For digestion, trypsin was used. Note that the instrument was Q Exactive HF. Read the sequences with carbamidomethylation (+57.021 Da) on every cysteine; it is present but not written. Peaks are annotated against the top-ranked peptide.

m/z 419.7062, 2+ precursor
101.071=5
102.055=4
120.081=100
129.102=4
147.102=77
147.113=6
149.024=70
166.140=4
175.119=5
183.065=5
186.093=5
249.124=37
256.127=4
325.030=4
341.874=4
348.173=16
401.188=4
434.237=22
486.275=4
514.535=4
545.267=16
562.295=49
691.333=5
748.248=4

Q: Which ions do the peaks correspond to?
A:
mz,ion
175.119,y1 +R
434.237,y4 +GTT
562.295,y5 +Q
691.333,y6 +E
545.267,y5-NH3
249.124,a2
101.071,imm. Q
102.055,imm. E
120.081,imm. F

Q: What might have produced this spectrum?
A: FEQGTTR - 98%